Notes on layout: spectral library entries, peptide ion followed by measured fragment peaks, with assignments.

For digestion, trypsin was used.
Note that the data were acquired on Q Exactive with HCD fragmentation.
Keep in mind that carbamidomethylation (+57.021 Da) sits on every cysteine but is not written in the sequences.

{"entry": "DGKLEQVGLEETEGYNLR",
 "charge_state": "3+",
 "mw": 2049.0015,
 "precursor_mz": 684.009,
 "masses": [143.118,166.097,171.112,175.119,185.092,186.123,195.076,195.087,200.139,203.102,211.118,213.087,215.139,228.134,231.097,239.113,241.081,243.133,259.092,283.140,288.202,300.154,301.150,324.118,335.134,336.171,342.129,371.192,385.219,396.224,400.219,402.245,412.182,414.238,451.197,471.256,543.277,565.308,622.330,654.306,671.334,677.988,728.357,733.360,751.372,770.403,809.412,810.403,827.424,852.419,865.980,906.434,940.510,961.952,963.451,981.462,1069.551,1074.483,1092.494,1110.504,1198.592,1223.586,1262.599,1280.611],
 "heights": [183,55,163,226,43,42,46,45,52,67,38,92,51,49,130,85,109,122,120,72,85,56,59,74,50,46,80,59,69,87,36,198,54,87,37,35,140,179,999,62,223,48,38,64,477,151,65,62,316,526,69,205,133,52,136,391,67,47,131,269,37,39,39,80],
 "ann": ["int. GL-CO","","int. GL","y1","","int. GK","","","int. QV-CO","int. ET-CO","","int. ET-H2O","int. LE-CO","int. QV","int. ET","","int. EE-H2O","int. LE","int. EE","b3-H2O","y2","int. GLE","b3","","int. GYN","b6++","","int. LEQ","y3-NH3","b4-H2O","","y3","","b4","","","b5","y4","y5","b6-NH3","b6","","","y6-H2O","y6","b7","b8-H2O","b8-NH3","b8","y7","","","b9","","y8-H2O","y8","b10","","y9-H2O","y9","b11","y10","y11-H2O","y11"]}
Posterior probability: 99%

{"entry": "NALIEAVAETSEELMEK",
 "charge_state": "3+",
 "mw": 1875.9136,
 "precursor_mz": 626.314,
 "masses": [130.086,136.076,143.118,147.113,157.133,158.092,171.112,173.092,173.128,175.119,185.128,185.164,186.087,191.118,197.128,199.180,201.087,201.123,207.113,213.160,215.139,219.112,226.118,227.175,228.134,229.093,229.118,233.164,243.133,249.159,258.145,260.196,261.159,276.155,299.171,332.196,342.177,356.217,374.242,390.201,407.194,423.259,441.246,503.286,508.241,551.354,612.336,616.370,632.291,666.381,667.807,700.396,752.859,767.429,784.383,865.395,883.430,930.492,952.459,966.442,1043.574,1156.657,1166.525,1285.696],
 "heights": [207,453,96,320,121,120,66,84,63,133,71,80,100,999,92,189,106,98,69,69,223,590,79,80,67,75,84,735,385,70,98,93,518,87,168,89,102,180,68,186,106,95,64,153,90,109,77,65,61,61,65,73,120,145,92,130,84,380,79,111,244,137,61,122],
 "ann": ["y1-NH3","","","y1","","a2","","","","","","","b2","","","","","","","","","","","","","","","","","","y2-H2O","","","y2","b3","","","","","","y3","","","","","","b6","","y5-NH3","","","","","","","y7","","","","y8","","","y10",""]}
Posterior probability: 99%

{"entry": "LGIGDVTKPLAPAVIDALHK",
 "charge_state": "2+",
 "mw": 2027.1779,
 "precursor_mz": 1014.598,
 "masses": [143.118,147.113,156.077,169.097,171.113,175.119,183.113,183.149,197.129,201.123,213.160,215.139,228.134,229.118,230.150,244.092,251.150,258.145,266.161,268.165,272.124,282.181,284.172,286.139,325.150,343.161,358.106,373.171,397.257,410.240,414.235,438.235,442.230,456.246,468.293,525.268,527.319,537.303,543.279,555.314,567.315,573.326,583.319,638.352,656.363,696.405,729.354,784.456,848.488,961.575,963.565,1006.091,1034.598,1065.631,1098.635,1116.644,1140.605,1226.729,1244.736,1372.833,1473.879,1488.662,1745.019,1746.024],
 "heights": [63,117,81,81,104,138,82,70,59,114,72,70,69,98,186,76,71,63,195,85,67,97,391,109,94,157,75,81,69,97,67,169,181,166,172,65,173,74,73,106,63,77,109,130,91,84,83,194,60,67,263,92,122,160,97,69,87,104,999,130,162,59,127,150],
 "ann": ["a2","y1","","int. AP","b2","","int. VT-H2O","","","int. VT","int. VI","","int. GIG","int. ID","int. TK","","int. LH","","y2-H2O","int. PAV","int. GDV","int. PLA","y2","int. IGD","","int. GIGD","","int. GDVT","y3","","","b5-H2O","","b5","y4","","a6","b6-H2O","","b6","int. PAVIDA","","y5","b7-H2O","b7","y6","","b8","","","y9","precursor-NH3++","y10","b11","","","","y12-H2O","y12","y13","y14","","b18","b18 isotope"]}
Posterior probability: 99%

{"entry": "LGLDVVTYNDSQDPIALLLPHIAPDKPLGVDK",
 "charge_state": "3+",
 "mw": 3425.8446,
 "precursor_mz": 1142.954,
 "masses": [235.118,270.181,282.180,284.196,286.139,314.171,328.186,341.181,348.203,353.218,357.212,381.212,385.207,395.264,397.207,399.223,418.228,419.238,452.286,453.269,470.297,480.281,482.260,484.276,498.292,508.348,510.291,552.338,560.194,581.329,597.360,621.431,628.366,693.889,756.461,824.299,968.540,1004.101,1004.604,1039.576,1062.118,1125.645,1152.659,1169.159,1169.662,1227.169,1227.686,1241.672,1284.198,1290.724,1365.217,1365.732,1386.774,1415.750,1416.253,1465.788,1499.859,1500.860,1612.943,1613.946,1727.035,1798.063,2007.222,2008.203],
 "heights": [251,109,167,98,360,87,108,95,92,99,179,93,526,141,102,617,147,106,108,223,358,103,108,246,396,167,82,89,134,110,157,82,419,201,420,100,457,231,465,341,88,99,119,82,149,113,82,98,202,91,85,162,999,134,402,201,187,205,131,147,113,128,88,187],
 "ann": ["int. PH","int. LGV","int. PIA","b3","int. GLD","int. DVV","int. LDV","int. PDK","int. LPH","","","b4-H2O","int. GLDV","int. PIAL","int. DPIA","b4","y4","int. PHIA","","","a5","b5-H2O","int. PLGVD","","b5","int. PIALL","","","","","b6","int. PIALLL","y6","y13++","y7","","y9","y19++","y19++ isotope","y10","","y21++","y11","y22++","y22++ isotope","","","","","","y25++","","y13","y26++","y26++ isotope","","y14","y14 isotope","y15","y15 isotope","","","",""]}
Posterior probability: 99%

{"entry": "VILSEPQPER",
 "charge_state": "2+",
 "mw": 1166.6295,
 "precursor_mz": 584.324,
 "masses": [84.045,84.081,86.097,93.600,101.071,102.055,106.165,110.072,115.087,120.081,129.102,130.086,136.076,143.118,147.113,155.081,159.091,169.097,173.128,175.119,183.113,185.165,186.124,199.071,199.180,200.139,201.123,213.160,217.082,226.118,227.102,227.175,228.134,244.165,249.123,259.107,262.151,277.118,298.139,312.155,313.666,326.244,330.165,337.150,338.182,384.187,395.265,401.214,409.693,411.223,424.209,509.263,609.298,626.325,674.335,721.325,737.355,755.367,773.405,818.377,842.399,937.474,955.483,1068.569],
 "heights": [33,67,942,17,22,71,24,89,21,41,109,22,40,18,34,20,23,23,31,151,60,999,21,24,49,17,65,670,31,63,22,30,19,31,54,16,18,27,22,67,72,56,21,24,52,82,21,118,31,21,31,21,32,639,21,26,17,87,17,49,397,22,549,21],
 "ann": ["immonium E-H2O","","immonium L/I","","immonium Q","immonium E","","","","","","","","","","","","","int. LS-CO","y1","int. LS-H2O","a2","","int. SE-H2O","int. IL-CO","","int. LS","b2","int. SE","int. PQ","int. EP","int. IL","","","","","","","","int. LSE-H2O","y5++","b3","int. LSE","","","y3-NH3","b4-H2O","y3","","","","","y5-NH3","y5","","","y6-H2O","y6","","","y7","y8-H2O","y8","y9"]}
Posterior probability: 99%